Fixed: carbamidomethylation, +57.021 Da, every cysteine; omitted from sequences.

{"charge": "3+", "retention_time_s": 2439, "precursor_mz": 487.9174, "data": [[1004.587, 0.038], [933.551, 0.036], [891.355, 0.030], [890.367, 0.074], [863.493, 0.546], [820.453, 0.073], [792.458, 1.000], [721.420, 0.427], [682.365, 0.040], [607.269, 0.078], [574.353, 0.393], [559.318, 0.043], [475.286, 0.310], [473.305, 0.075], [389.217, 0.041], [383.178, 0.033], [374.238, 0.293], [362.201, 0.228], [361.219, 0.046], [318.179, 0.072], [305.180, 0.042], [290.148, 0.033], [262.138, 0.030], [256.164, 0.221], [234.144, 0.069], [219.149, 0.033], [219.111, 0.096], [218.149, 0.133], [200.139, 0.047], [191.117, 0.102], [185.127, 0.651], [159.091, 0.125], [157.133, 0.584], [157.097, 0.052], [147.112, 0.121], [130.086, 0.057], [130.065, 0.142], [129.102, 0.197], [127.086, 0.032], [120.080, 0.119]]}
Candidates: {"KSFEDWD(-h2o)VVGVAK": "likely"}
Peak annotations: 120.08 imm(F), 129.10 y1-H2O, 130.09 y1-NH3, 147.11 y1, 159.09 imm(W), 200.14 y2-H2O, 218.15 y2, 374.24 y4, 473.31 y5, 607.27 b5, 890.37 b7

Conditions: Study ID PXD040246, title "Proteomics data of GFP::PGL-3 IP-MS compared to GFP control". The sample was obtained from Caenorhabditis elegans. Digestion of the proteins employed trypsin. Fragmentation by HCD; spectra measured on Orbitrap Exploris 480.